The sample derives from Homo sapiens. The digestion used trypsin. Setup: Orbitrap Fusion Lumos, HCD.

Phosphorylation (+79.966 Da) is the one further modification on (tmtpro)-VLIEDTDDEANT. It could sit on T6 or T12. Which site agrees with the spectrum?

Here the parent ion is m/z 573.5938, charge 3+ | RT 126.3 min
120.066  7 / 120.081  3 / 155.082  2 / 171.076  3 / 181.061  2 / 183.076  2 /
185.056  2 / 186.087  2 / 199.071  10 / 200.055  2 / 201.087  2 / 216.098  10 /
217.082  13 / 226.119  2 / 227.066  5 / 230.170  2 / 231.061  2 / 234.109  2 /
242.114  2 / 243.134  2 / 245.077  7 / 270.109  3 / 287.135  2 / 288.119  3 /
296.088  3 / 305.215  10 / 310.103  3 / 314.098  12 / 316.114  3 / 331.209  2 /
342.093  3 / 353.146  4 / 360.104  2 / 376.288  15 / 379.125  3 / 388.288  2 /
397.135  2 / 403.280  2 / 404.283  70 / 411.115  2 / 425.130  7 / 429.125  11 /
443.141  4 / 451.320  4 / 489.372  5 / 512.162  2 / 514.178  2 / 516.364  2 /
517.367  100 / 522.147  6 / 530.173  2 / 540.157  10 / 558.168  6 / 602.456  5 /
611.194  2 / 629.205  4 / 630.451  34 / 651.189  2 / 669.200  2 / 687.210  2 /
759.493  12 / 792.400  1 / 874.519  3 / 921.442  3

The position is T6, as in (tmtpro)-VLIEDT(ph)DDEANT. y1 at 120.066 and y2 at 234.109 can be matched with the modification on T6, but not with it on T12.

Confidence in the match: 99%
Annotation: {"y1": 120.066, "int(EA-H2O)": 183.076, "int(AN)": 186.087, "int(EA)": 201.087, "y2-H2O": 216.098, "y2-NH3": 217.082, "int(ED-H2O)": 227.066, "int(DD)": 231.061, "y2": 234.109, "int(IE)": 243.134, "int(ED)": 245.077, "y3-H2O": 287.135, "y3-NH3": 288.119, "intact tag": 305.215, "int(DEA)": 316.114, "int(DDE-H2O)": 342.093, "int(DDE)": 360.104, "a1": 376.288, "b1": 404.283, "a2": 489.372, "b2": 517.367, "a3": 602.456, "b3": 630.451, "b4": 759.493, "b5": 874.519}